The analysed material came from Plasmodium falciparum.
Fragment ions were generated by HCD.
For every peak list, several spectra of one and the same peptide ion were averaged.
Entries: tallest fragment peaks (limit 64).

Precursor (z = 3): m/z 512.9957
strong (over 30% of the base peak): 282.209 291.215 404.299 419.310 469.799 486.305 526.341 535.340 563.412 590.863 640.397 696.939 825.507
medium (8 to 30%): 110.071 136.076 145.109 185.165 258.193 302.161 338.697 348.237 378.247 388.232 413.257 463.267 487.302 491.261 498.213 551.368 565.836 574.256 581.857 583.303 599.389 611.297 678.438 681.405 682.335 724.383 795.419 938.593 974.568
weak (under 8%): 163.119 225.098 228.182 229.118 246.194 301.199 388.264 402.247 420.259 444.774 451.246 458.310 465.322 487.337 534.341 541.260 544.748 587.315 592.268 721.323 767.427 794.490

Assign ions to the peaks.
291.215 → y1 +K(itraq4)
563.412 → y2 +K(itraq4)
282.209 → y2 2+
678.438 → y3 +D
825.507 → y4 +F
413.257 → y4 2+
938.593 → y5 +L
469.799 → y5 2+
526.341 → y6 2+ +I
590.863 → y7 2+ +E
640.397 → y8 2+ +V
258.193 → b1 +(itraq4)-I
486.305 → b3 +VE
599.389 → b4 +I
974.568 → b7 +LFD
581.857 → y7-H2O 2+
458.310 → a3
229.118 → int(VE)
388.232 → int(DK(itraq4))
145.109 → intact tag
487.302 → b3 M+1

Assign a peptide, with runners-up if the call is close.
(itraq4)-IVEILFDK(itraq4)K(itraq4)
ID confidence: firm, 99%